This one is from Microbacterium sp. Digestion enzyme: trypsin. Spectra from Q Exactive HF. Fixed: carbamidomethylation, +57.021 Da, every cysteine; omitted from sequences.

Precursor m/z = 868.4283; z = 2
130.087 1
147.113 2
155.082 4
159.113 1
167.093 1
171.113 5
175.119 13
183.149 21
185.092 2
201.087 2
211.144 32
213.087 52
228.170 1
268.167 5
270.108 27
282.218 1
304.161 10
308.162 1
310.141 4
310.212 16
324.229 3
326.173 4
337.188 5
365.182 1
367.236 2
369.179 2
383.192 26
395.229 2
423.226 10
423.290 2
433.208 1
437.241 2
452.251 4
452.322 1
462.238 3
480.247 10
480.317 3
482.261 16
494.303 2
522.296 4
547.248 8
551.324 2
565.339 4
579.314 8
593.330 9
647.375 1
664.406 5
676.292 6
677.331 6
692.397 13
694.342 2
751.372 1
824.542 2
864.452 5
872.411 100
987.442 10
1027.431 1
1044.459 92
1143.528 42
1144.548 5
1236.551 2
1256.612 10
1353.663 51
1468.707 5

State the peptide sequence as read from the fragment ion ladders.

The neutral mass is 1734.842 Da for the 2+ precursor at m/z 868.4283.

y series, read from the C-terminus, starting from water plus a proton (19.018):
y1 175.119: +156.101 = R
y2 304.161: +129.042 = E
y3 433.208: +129.047 = E
y4 547.248: +114.040 = N
y5 676.292: +129.044 = E
y7 872.411: +196.119 = a gap (could be P + V, in either order)
y8 987.442: +115.031 = D
y9 1044.459: +57.017 = G
y10 1143.528: +99.069 = V
y11 1256.612: +113.084 = L/I
y12 1353.663: +97.051 = P
y13 1468.707: +115.044 = D
MH+ exceeds the last y ion by 267.14, corresponding to a gap, not read here

b ions, from the N-terminus, starting at a proton (1.007):
b2 171.113: +170.106 = a gap (could be A + V, or G + L/I, in either order)
b3 268.167: +97.054 = P
b4 383.192: +115.025 = D
b5 480.247: +97.055 = P
b6 593.330: +113.083 = L/I
b7 692.397: +99.067 = V
b9 864.452: +172.055 = a gap (could be D + G, in either order)

From these steps alone: [170.106]PDPLVGD[196.119]ENEER. I and L are not distinguished.

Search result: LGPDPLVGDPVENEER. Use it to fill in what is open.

Gap 170.106 -> LG (170.106)
Gap 196.119 -> PV (196.121)
Total: 1734.842 Da calculated, 1734.842 Da from the precursor.

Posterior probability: 0.99
Explained peaks: 155.08 int. GP, 171.11 b2, 175.12 y1, 183.15 int. PL-CO, 185.09 int. PD-CO, 211.14 int. PL, 213.09 int. PD, 268.17 b3, 270.11 int. GPD, 304.16 y2, 310.14 int. PDP, 310.21 int. PLV, 326.17 int. DPL, 365.18 b4-H2O, 367.24 int. PLVG, 369.18 int. VGDP, 383.19 b4, 423.23 int. PDPL, 433.21 y3, 452.25 a5, 462.24 b5-H2O, 480.25 b5, 482.26 int. PLVGD, 522.30 int. PDPLV, 547.25 y4, 579.31 int. PDPLVG, 593.33 b6, 664.41 a7, 676.29 y5, 677.33 y12++, 692.40 b7, 864.45 b9, 872.41 y7, 987.44 y8, 1027.43 y9-NH3, 1044.46 y9, 1143.53 y10, 1256.61 y11, 1353.66 y12, 1468.71 y13